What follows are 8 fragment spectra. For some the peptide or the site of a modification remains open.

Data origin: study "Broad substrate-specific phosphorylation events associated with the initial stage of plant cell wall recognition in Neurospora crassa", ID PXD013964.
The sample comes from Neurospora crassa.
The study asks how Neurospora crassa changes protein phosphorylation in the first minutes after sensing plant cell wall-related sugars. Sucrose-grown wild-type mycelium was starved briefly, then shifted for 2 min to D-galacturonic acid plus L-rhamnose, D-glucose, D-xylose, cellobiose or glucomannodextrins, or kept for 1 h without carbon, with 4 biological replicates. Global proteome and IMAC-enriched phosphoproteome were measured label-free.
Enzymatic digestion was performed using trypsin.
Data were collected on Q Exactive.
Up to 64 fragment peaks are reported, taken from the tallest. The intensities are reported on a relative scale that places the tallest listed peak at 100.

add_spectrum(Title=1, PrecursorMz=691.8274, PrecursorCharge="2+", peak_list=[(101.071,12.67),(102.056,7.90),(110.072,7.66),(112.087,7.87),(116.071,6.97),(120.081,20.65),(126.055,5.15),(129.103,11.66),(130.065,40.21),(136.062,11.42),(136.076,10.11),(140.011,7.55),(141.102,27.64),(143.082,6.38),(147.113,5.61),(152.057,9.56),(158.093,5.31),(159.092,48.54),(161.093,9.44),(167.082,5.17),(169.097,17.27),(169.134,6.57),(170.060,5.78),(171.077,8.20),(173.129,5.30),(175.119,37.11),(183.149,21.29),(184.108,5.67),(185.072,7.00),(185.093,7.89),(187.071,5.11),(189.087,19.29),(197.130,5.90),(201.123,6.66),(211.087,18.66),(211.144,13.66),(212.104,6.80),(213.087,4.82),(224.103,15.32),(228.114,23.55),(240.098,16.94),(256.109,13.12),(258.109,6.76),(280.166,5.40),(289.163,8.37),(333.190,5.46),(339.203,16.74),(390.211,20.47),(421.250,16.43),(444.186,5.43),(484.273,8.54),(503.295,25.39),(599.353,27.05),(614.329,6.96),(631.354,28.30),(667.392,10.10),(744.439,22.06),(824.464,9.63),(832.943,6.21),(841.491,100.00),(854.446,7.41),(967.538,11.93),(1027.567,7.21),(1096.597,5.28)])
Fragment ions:
175.119 y1
289.163 y2
390.211 y3
503.295 y4
631.354 y5
744.439 y6
841.491 y7
421.250 y7²⁺
1027.567 y8
189.087 b2
158.093 y1-NH3
614.329 y5-NH3
824.464 y7-NH3
1096.597 y9-H3PO4
171.077 b2-H2O
258.109 b3-H3PO4
444.186 b4-H3PO4
161.093 a2
183.149 int(PL-CO)
211.144 int(PL)
339.203 int(PLQ)
101.071 imm(Q)
112.087 imm(R-NH3)
159.092 imm(W)
ID: TSS(ph)WPLQLTNR
Estimated confidence: 90%
Could also be: TS(ph)SWPLQLTNR 5%
Error: +0.8 ppm
Share of listed intensity explained: 51%
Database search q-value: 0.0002

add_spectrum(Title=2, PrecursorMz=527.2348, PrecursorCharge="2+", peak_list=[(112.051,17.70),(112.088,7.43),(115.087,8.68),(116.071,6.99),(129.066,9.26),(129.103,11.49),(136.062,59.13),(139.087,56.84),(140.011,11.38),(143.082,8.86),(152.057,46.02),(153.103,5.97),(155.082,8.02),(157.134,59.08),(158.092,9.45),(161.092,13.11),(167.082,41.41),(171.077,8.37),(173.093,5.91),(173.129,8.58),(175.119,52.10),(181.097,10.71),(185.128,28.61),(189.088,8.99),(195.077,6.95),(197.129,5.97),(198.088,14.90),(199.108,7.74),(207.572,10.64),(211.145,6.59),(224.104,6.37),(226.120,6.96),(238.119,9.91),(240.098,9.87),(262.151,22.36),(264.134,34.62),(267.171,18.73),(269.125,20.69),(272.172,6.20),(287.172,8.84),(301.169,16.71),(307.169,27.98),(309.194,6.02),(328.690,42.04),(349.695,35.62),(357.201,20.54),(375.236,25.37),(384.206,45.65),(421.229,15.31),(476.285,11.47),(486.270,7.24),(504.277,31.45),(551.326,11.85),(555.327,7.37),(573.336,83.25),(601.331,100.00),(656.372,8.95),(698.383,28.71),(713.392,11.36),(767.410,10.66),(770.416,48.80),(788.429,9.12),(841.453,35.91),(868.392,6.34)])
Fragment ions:
175.119 y1
375.236 y3
504.277 y4
601.331 y5
301.169 y5²⁺
698.383 y6
349.695 y6²⁺
189.088 b2
158.092 y1-NH3
486.270 y4-H2O
767.410 y7-H3PO4
384.206 y7-H3PO4²⁺
171.077 b2-H2O
161.092 a2
112.088 imm(R-NH3)
ID: TSS(ph)PPESLR
Estimated confidence: 98%
Could also be: none in contention
Error: +1.0 ppm
Share of listed intensity explained: 30%
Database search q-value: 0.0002

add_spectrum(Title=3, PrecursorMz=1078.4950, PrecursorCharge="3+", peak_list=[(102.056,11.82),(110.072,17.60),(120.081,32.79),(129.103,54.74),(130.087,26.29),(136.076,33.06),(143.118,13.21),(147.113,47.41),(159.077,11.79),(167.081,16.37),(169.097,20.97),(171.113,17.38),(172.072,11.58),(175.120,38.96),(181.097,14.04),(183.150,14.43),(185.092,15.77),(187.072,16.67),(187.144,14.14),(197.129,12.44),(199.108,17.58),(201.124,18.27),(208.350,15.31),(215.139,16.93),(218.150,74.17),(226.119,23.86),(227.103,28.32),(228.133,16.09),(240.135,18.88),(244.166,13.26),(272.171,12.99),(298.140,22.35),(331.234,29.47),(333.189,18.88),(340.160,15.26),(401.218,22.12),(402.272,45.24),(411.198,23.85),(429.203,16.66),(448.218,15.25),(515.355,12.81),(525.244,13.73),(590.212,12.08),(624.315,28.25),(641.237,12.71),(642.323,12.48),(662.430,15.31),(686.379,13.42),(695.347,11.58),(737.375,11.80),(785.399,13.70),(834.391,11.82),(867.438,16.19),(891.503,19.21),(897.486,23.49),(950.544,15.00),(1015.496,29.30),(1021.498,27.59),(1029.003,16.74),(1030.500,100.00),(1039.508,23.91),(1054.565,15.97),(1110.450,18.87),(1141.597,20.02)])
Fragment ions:
147.113 y1
218.150 y2
331.234 y3
402.272 y4
515.355 y5
662.430 y6
891.503 y8
1054.565 y9
1141.597 y10
429.203 b6
642.323 b9
129.103 y1-H2O
130.087 y1-NH3
201.124 y2-NH3
834.391 y16-NH3²⁺
411.198 b6-H2O
525.244 b8-H2O
624.315 b9-H2O
695.347 b10-H2O
867.438 b12-H3PO4
401.218 a6
172.072 int(GGG)
228.133 int(GVA)
298.140 int(PEA)
102.056 imm(E)
120.081 imm(F)
136.076 imm(Y)
ID: GGASGVGGVAAT(ph)PEASSINGGGEESYNDFLAIAK
Estimated confidence: 70%
Could also be: GGASGVGGVAATPEASS(ph)INGGGEESYNDFLAIAK 10%; GGASGVGGVAATPEAS(ph)SINGGGEESYNDFLAIAK 10%; other 10%

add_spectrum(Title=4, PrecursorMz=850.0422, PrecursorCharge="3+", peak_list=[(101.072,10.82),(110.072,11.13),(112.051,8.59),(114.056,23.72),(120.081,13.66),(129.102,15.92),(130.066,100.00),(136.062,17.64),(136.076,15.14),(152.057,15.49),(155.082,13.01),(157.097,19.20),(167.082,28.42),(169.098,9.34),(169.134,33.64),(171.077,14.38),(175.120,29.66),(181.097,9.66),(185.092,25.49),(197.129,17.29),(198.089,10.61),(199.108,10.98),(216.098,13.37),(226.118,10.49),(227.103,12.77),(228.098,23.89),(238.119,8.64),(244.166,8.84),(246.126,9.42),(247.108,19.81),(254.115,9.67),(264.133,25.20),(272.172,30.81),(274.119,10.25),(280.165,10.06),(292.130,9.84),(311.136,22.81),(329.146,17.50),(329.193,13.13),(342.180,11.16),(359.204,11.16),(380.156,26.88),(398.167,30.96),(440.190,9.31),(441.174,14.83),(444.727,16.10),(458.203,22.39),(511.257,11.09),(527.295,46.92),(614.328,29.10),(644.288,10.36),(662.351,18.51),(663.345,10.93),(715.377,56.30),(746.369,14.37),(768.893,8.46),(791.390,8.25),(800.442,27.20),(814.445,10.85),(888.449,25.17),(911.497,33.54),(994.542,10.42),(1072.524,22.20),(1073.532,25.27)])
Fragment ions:
175.120 y1
359.204 y3
527.295 y5
614.328 y6
715.377 y7
814.445 y8
911.497 y9
292.130 b2
342.180 y3-NH3
994.542 y10-H3PO4
274.119 b2-H2O
101.072 a1
264.133 a2
110.072 imm(H)
120.081 imm(F)
136.076 imm(Y)
ID: QYTT(ph)PPHTFTTTT(ph)PVTSPAPSR
Estimated confidence: 45%
Could also be: QYT(ph)TPPHTFTTTT(ph)PVTSPAPSR 10%; other 45%

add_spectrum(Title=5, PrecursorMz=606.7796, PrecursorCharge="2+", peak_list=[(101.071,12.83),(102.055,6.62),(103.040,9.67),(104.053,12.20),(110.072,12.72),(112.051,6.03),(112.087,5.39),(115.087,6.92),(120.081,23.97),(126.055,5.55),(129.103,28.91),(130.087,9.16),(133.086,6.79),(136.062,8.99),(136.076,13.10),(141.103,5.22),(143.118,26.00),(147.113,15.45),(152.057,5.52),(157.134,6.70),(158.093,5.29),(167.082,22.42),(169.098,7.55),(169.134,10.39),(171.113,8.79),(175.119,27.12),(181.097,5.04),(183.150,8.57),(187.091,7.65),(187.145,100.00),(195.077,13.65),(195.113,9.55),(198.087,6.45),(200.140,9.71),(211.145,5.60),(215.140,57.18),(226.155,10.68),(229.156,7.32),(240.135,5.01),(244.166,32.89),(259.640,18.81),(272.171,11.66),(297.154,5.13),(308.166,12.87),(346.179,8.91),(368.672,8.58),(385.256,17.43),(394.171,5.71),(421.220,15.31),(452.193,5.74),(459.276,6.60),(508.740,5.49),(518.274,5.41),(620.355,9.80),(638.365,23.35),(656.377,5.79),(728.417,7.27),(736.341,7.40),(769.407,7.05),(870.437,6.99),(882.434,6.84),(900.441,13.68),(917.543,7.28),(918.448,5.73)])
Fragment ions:
175.119 y1
385.256 y3
736.341 y6
368.672 y6²⁺
215.140 b2
346.179 b3
158.093 y1-NH3
638.365 y6-H3PO4
769.407 y7-H3PO4
900.441 y8-H3PO4
187.145 a2
104.053 imm(M)
112.087 imm(R-NH3)
ID: TIMMPSS(ph)PIR
Estimated confidence: 75%
Could also be: TIMMPS(ph)SPIR 25%

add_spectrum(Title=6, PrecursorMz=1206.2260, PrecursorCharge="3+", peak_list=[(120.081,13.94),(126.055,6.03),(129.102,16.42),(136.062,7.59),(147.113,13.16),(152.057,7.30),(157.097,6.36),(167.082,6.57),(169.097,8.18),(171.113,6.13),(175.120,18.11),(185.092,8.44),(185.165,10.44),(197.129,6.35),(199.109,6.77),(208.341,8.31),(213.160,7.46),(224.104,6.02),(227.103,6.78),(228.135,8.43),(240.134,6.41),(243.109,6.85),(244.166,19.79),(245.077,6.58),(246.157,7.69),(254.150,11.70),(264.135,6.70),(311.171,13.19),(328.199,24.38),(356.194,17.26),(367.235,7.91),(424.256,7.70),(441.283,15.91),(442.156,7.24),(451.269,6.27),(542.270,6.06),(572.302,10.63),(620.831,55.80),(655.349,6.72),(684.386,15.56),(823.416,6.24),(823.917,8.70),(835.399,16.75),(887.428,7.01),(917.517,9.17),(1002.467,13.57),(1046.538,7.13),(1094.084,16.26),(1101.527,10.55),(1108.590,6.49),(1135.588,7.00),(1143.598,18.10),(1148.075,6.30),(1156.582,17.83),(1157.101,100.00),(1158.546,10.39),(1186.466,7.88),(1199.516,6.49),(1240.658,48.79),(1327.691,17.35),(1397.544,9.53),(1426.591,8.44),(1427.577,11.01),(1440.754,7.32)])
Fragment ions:
175.120 y1
917.517 y9
1046.538 y10
1143.598 y11
572.302 y11²⁺
1240.658 y12
620.831 y12²⁺
1327.691 y13
1440.754 y14
542.270 b6
655.349 b7
1199.516 b11
441.283 y4-NH3
887.428 b9-H3PO4
1002.467 b10-H3PO4
1101.527 b11-H3PO4
1158.546 b12-H3PO4
254.150 int(VGP)
ID: GAEAGRIS(ph)YDVGPNS(ph)PTTATALSPPEGTTEAAIVR
Estimated confidence: 70%
Could also be: GAEAGRIS(ph)YDVGPNSPT(ph)TATALSPPEGTTEAAIVR 5%; GAEAGRIS(ph)YDVGPNSPTT(ph)ATALSPPEGTTEAAIVR 5%; GAEAGRIS(ph)YDVGPNSPTTAT(ph)ALSPPEGTTEAAIVR 5%

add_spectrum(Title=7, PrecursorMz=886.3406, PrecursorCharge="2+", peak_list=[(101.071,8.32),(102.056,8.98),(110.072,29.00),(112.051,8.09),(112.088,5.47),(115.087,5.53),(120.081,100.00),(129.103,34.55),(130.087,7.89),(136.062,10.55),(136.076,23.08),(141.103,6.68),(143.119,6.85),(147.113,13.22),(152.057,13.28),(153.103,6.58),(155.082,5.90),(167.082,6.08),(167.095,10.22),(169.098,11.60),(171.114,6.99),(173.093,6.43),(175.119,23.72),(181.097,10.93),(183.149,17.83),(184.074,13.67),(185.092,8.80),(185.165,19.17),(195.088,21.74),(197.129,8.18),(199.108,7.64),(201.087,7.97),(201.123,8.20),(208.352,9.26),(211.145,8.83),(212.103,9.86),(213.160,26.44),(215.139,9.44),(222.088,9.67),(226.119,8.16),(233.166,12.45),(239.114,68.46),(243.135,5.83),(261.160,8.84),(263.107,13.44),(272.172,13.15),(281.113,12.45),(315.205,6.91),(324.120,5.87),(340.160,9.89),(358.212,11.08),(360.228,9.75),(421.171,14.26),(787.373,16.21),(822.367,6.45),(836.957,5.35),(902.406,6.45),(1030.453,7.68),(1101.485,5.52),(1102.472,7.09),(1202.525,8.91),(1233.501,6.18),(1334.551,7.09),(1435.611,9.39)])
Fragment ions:
175.119 y1
787.373 y7
902.406 y8
239.114 b2
340.160 b3
1102.472 y10-H3PO4
1233.501 y11-H3PO4
1334.551 y12-H3PO4
1435.611 y13-H3PO4
110.072 imm(H)
112.088 imm(R-NH3)
120.081 imm(F)
ID: THTTMS(ph)MDSFGSSFR
Estimated confidence: 95%
Could also be: THTT(ph)MSMDSFGSSFR 5%
Error: -4.3 ppm
Share of listed intensity explained: 34%
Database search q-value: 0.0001

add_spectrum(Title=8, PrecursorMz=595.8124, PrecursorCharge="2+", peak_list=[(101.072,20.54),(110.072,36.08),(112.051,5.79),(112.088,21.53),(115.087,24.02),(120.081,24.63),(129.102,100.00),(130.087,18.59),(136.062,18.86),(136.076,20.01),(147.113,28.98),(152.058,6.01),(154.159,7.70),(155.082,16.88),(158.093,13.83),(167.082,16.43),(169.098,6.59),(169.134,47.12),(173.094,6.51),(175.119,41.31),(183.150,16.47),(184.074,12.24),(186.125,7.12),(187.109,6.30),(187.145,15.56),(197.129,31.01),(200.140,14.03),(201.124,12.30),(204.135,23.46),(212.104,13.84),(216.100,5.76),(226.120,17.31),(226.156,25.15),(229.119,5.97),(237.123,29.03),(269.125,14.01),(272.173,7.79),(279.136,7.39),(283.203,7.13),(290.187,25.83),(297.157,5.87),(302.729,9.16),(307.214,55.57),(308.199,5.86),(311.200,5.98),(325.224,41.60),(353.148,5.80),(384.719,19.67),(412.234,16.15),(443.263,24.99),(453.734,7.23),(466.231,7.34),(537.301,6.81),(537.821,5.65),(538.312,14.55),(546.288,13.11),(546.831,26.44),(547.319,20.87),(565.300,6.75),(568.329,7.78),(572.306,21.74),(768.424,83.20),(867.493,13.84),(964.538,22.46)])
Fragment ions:
147.113 y1
204.135 y2
226.156 b2
325.224 b3
129.102 y1-H2O
130.087 y1-NH3
186.125 y2-H2O
187.109 y2-NH3
443.263 y5-H3PO4
572.306 y6-H3PO4
768.424 y8-H3PO4
384.719 y8-H3PO4²⁺
867.493 y9-H3PO4
964.538 y10-H3PO4
307.214 b3-H2O
308.199 b3-NH3
546.831 p-H3PO4²⁺
ID: KPVPVEGS(ph)LGK
Estimated confidence: 99%
Could also be: none in contention
Error: -0.5 ppm
Share of listed intensity explained: 43%
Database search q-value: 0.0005